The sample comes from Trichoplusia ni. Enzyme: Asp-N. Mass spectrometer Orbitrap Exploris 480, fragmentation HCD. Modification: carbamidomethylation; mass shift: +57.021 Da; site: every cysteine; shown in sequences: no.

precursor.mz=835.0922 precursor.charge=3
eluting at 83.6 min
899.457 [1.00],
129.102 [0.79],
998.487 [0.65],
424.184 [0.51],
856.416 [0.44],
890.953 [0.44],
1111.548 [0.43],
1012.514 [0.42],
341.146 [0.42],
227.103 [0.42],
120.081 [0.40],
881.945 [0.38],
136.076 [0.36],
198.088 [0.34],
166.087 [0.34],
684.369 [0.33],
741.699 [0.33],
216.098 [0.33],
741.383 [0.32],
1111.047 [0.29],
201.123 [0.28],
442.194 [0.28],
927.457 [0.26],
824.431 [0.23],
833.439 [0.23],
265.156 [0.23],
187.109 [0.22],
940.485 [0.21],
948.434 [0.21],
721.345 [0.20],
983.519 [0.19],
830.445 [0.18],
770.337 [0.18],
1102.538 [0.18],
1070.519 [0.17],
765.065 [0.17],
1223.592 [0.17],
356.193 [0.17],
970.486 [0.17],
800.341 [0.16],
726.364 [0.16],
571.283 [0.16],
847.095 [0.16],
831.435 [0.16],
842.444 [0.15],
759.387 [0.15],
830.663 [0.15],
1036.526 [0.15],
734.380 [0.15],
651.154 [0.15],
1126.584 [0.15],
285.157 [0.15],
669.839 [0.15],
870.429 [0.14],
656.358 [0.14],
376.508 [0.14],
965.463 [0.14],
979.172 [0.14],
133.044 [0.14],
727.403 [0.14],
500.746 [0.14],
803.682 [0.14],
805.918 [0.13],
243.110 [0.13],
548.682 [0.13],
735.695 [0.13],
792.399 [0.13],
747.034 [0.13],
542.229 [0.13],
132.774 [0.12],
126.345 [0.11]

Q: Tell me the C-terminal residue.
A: That is phenylalanine (F).

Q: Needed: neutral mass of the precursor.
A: Take the m/z, subtract 1.00728, multiply what remains by 3, and you get 2502.255 Da.

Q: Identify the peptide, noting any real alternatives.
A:
1) DGERLIGDAAKNQLTTNPENTVF 90%

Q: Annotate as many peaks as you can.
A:
120.08,imm. F
166.09,y1
198.09,TN-H2O internal
201.12,TV internal
216.10,TN internal
227.10,PE internal
243.11,NQ internal
265.16,y2
341.15,NPE internal
356.19,NQL internal
442.19,TNPE internal
571.28,b5
684.37,b6
741.38,b7
824.43,y15++
833.44,b16-H2O++
842.44,b16++
856.42,b8
881.95,y16++
890.95,b17-NH3++
899.46,b17++
927.46,b9
998.49,b10
1012.51,b19++
1111.05,b21-H2O++
1111.55,b21-NH3++
1126.58,b11
1223.59,b12-NH3

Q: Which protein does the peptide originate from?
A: Endoplasmic reticulum chaperone BIP (LOC113494618, Q0MUU6), residues 74 to 96 (not unique: other genes encoding it, 1).

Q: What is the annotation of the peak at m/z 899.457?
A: m/z 899.457 is identified as b17++, representing the first 17 residues (DGERLIGDAAKNQLTTN), charge 2+.

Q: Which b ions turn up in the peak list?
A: b5, b6, b7, b8, b9, b10, b11, b16, b17 and b19.

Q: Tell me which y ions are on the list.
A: y1, y2, y15 and y16.